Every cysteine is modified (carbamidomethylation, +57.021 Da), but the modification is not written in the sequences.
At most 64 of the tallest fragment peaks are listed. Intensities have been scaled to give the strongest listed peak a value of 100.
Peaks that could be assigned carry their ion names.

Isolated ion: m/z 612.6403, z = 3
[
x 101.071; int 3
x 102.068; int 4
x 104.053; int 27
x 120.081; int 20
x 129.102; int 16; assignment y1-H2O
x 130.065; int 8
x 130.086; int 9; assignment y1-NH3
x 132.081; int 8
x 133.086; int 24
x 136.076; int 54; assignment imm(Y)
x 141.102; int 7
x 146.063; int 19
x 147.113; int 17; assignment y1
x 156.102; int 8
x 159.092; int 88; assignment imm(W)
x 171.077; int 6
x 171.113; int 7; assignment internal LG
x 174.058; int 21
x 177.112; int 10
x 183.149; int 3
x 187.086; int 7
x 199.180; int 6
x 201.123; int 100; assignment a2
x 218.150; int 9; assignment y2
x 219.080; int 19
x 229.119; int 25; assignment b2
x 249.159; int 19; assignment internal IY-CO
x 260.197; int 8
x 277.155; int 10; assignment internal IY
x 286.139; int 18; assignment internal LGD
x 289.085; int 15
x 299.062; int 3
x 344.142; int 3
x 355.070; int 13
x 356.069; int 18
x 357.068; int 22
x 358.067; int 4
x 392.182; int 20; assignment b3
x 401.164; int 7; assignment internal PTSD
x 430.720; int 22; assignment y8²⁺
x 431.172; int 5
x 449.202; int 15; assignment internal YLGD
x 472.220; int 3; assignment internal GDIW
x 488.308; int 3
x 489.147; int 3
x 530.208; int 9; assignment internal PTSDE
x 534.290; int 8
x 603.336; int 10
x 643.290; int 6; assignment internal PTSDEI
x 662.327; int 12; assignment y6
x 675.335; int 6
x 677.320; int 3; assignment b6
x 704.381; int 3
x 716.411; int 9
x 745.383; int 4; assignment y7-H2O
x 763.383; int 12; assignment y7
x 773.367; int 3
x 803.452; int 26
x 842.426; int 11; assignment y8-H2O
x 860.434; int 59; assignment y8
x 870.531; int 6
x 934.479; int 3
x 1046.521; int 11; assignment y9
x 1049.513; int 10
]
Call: DIYLGDIWPTSDEIAK (confidence 0.99)
Modifications: none; Formula: C84H126N18O28; Monoisotopic mass: 1834.8989 Da; Precursor error: +0.1 ppm; Intensity explained: 60%; Backbone bonds with an ion: 9 of 15; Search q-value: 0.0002; Observed mass: 1834.899 Da

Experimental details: Enzyme: trypsin. Spectra were acquired by HCD fragmentation; the instrument was Q Exactive HF.